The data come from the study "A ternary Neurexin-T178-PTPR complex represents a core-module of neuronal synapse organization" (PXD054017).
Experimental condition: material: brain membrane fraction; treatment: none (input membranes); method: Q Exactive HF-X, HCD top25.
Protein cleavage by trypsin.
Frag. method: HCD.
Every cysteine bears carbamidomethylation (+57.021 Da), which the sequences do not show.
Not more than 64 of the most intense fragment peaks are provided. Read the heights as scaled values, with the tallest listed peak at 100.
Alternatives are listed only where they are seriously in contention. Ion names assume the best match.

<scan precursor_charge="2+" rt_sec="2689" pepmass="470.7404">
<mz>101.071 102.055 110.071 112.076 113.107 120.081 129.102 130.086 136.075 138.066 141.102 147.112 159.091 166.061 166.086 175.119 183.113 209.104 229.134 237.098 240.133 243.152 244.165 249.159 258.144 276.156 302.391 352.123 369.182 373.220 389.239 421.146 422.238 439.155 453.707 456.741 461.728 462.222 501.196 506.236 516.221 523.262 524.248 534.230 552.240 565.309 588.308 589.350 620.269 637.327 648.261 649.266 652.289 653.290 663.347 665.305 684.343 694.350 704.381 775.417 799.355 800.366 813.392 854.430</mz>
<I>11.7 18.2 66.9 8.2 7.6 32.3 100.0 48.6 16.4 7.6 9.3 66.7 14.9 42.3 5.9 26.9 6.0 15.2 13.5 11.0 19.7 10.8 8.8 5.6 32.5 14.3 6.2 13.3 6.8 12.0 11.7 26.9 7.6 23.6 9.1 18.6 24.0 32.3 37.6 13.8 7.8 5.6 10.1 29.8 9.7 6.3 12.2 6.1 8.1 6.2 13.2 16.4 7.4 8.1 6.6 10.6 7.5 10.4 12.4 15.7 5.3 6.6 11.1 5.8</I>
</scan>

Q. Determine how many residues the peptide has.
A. Length: 8 residues.

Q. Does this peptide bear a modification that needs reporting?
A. Yep: formylation on the N-terminus.

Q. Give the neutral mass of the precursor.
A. It is 939.466 Da, since (m/z − 1.00728) × 2 gives that value.

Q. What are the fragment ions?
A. 147.11 -> y1, 276.16 -> y2, 389.24 -> y3, 589.35 -> y5, 704.38 -> y6, 775.42 -> y7, 166.06 -> b1, 237.10 -> b2, 352.12 -> b3, 439.16 -> b4, 552.24 -> b5, 129.10 -> y1-H2O, 130.09 -> y1-NH3, 258.14 -> y2-H2O, 243.15 -> y4-NH3^2, 421.15 -> b4-H2O, 534.23 -> b5-H2O, 138.07 -> a1, 209.10 -> a2, 524.25 -> a5, 462.22 -> p-NH3^2, 102.06 -> immonium E, 110.07 -> immonium H

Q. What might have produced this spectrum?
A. [+27.9949]-HADSILEK, 90%